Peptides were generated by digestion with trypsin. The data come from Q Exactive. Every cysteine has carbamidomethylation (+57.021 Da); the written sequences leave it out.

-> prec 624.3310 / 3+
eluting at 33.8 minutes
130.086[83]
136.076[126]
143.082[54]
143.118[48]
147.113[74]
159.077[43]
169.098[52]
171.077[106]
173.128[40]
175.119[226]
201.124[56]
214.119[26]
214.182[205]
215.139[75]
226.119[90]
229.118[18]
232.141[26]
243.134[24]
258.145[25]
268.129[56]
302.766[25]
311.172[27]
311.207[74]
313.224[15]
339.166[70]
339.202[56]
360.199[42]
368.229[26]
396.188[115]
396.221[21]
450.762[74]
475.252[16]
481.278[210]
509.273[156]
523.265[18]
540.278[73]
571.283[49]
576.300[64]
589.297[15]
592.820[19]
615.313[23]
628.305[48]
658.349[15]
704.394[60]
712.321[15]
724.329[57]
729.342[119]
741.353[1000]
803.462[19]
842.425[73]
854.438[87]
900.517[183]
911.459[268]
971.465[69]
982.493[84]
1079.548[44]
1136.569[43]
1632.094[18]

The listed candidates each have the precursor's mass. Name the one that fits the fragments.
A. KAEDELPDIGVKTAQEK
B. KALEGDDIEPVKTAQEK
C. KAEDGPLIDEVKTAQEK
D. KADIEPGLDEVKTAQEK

Option B.

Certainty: 0.99
Explained peaks: {"130.086": "y1-NH3", "147.113": "y1", "258.145": "y2-H2O", "313.224": "b3", "450.762": "y8++", "475.252": "y4", "481.278": "b5-H2O", "576.300": "y5", "704.394": "y6", "712.321": "b7-NH3", "729.342": "b7", "803.462": "y7", "842.425": "b8", "900.517": "y8", "971.465": "b9"}